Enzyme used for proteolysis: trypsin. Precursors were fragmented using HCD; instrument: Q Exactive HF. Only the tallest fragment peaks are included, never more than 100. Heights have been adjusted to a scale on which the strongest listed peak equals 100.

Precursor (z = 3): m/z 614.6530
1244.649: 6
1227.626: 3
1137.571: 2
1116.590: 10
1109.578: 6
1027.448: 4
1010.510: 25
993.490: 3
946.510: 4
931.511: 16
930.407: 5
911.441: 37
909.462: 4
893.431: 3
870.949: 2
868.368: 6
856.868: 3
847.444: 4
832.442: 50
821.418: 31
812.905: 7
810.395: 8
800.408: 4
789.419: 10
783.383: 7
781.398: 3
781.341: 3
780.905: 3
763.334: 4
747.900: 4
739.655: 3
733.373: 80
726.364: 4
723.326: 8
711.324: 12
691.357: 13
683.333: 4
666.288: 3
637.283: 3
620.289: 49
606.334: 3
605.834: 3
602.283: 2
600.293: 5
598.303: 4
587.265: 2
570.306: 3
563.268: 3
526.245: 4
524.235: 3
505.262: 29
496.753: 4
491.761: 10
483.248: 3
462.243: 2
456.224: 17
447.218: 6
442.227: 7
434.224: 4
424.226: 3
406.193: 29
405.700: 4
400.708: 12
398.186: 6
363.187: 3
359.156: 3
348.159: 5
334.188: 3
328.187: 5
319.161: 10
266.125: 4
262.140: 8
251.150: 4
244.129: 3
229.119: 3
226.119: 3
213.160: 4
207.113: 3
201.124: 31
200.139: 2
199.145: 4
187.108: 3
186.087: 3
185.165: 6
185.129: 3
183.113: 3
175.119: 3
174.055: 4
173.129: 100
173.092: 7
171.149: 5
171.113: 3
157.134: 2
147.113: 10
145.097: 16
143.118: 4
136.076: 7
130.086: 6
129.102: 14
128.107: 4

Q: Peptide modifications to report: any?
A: Yes, the peptide carries oxidation on M3.

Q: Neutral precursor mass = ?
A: 1840.937 Da. Working: subtract the proton mass 1.00728 from the m/z, then multiply by 3.

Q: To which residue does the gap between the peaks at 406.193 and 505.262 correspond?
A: Spacing 99.069 -> valine (V), residue mass 99.068.

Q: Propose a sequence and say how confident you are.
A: {"TVM[Oxidation]LHQGQVVLDVSGDK": "99%"}

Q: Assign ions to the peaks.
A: y1-H2O = 129.102 | y1-NH3 = 130.086 | y1 = 147.113 | internal VV-CO = 171.149 | a2 = 173.129 | b2-H2O = 183.113 | internal VL-CO = 185.165 | internal QG = 186.087 | internal VS = 187.108 | internal VV = 199.145 | b2 = 201.124 | internal VL = 213.160 | internal LD = 229.119 | y2-H2O = 244.129 | internal LH = 251.150 | y2 = 262.140 | internal HQ = 266.125 | y3 = 319.161 | internal VLD = 328.187 | b3 = 348.159 | internal DVSG = 359.156 | internal M[Oxidation]LH = 398.186 | y4 = 406.193 | b8-H2O^2 = 447.218 | b8^2 = 456.224 | b9-H2O^2 = 496.753 | y5 = 505.262 | internal M[Oxidation]LHQ = 526.245 | a5 = 570.306 | b5 = 598.303 | y6-H2O = 602.283 | y6 = 620.289 | y13^2 = 691.357 | b6 = 726.364 | y7 = 733.373 | y14^2 = 747.900 | b7 = 783.383 | y15-CH4SO^2 = 789.419 | y15-NH3^2 = 812.905 | y15^2 = 821.418 | y8 = 832.442 | b8-CH4SO = 847.444 | y16^2 = 870.949 | b8-H2O = 893.431 | b8 = 911.441 | y9 = 931.511 | b9-CH4SO = 946.510 | b9-NH3 = 993.490 | b9 = 1010.510 | b10 = 1109.578 | y11 = 1116.590 | y12-NH3 = 1227.626 | y12 = 1244.649

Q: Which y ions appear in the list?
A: y1, y2, y3, y4, y5, y6, y7, y8, y9, y11, y12, y13, y14, y15 and y16.

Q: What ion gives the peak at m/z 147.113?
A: That peak, m/z 147.113, is y1: the last residue (K), charge 1+.